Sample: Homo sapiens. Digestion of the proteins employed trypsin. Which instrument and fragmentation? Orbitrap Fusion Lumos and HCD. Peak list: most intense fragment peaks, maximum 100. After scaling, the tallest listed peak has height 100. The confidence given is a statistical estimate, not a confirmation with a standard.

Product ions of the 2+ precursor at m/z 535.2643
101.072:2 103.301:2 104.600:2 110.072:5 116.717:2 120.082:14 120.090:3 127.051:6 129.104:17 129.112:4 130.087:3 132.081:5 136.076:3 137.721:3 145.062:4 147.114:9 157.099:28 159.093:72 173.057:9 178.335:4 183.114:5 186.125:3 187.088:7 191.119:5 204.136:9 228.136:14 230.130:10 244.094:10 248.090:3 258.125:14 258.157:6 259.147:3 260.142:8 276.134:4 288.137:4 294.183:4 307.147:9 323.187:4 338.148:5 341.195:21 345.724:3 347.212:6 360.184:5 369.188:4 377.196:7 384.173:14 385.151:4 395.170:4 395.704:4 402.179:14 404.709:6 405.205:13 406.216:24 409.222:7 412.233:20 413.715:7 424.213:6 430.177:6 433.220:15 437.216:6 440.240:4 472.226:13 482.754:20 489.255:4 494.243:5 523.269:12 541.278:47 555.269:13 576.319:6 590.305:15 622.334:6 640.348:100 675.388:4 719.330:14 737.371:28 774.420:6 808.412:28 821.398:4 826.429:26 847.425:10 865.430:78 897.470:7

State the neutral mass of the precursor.
It is 1068.514 Da, since (m/z − 1.00728) × 2 gives that value.

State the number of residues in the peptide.
It has 10 residues.

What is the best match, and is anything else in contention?
1. GDAWVEAHGK, probability 0.99

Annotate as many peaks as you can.
110.072 -> immonium H | 129.104 -> y1-18 | 130.087 -> y1-17 | 145.062 -> a2 | 147.114 -> y1 | 159.093 -> immonium W | 173.057 -> b2 | 186.125 -> y2-18 | 204.136 -> y2 | 230.130 -> internal-AW-28 | 244.094 -> b3 | 258.125 -> internal-AW | 323.187 -> y3-18 | 338.148 -> internal-EAH | 341.195 -> y3 | 395.170 -> internal-EAHG | 402.179 -> a4 | 404.709 -> y7-18^2 | 405.205 -> y7-17^2 | 412.233 -> y4 | 413.715 -> y7^2 | 430.177 -> b4 | 437.216 -> internal-VEAH | 472.226 -> internal-DAWV | 523.269 -> y5-18 | 541.278 -> y5 | 622.334 -> y6-18 | 640.348 -> y6 | 808.412 -> y7-18 | 826.429 -> y7 | 897.470 -> y8

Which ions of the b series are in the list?
b2, b3 and b4.

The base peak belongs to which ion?
m/z 640.348 is identified as y6, representing the last 6 residues (VEAHGK), charge 1+.

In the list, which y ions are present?
y1, y2, y3, y4, y5, y6, y7 and y8.